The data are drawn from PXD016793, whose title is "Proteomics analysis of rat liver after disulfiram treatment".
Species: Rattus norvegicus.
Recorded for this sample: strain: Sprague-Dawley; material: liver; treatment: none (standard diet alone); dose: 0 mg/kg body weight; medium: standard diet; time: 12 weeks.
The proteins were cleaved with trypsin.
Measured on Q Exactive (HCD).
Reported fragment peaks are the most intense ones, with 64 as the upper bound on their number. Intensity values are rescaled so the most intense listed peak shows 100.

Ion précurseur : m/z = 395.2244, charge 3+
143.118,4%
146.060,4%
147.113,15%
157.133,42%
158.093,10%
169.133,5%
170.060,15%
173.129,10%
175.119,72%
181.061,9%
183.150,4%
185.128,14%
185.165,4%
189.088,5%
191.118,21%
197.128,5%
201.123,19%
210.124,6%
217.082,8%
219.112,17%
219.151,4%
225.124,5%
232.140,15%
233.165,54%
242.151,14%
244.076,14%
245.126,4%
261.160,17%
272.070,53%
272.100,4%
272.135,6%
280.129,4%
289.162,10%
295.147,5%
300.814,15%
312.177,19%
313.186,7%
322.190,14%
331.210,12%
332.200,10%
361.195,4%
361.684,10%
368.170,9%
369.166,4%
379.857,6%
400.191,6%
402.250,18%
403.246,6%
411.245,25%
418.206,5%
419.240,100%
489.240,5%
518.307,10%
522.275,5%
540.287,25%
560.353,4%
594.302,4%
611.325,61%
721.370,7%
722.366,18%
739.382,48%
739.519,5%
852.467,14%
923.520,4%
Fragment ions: 175.12 y1 | 312.18 y2 | 411.25 y3 | 540.29 y4 | 611.33 y5 | 739.38 y6 | 852.47 y7 | 261.16 b2 | 332.20 b3 | 158.09 y1-NH3 | 295.15 y2-NH3 | 522.28 y4-H2O | 594.30 y5-NH3 | 721.37 y6-H2O | 361.68 y6-NH3^2 | 233.17 a2 | 157.13 AL-CO internal | 185.13 AL internal | 191.12 FA-CO internal | 219.11 FA internal | 242.15 LQ internal | 313.19 ALQ internal
Proposed peptide: LFALQAEVHR, 0.99
PTMs: none | Theoretical neutral mass: 1182.6509 Da | Precursor mass error: +0.4 ppm | Bonds covered: 8 of 9 | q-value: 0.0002 | From protein: WD repeat-containing protein 91 (Wdr91, B2RYI0) | Location: 199-208 | Taxon: Rattus norvegicus | Residues whose order the peaks leave open: L1-F2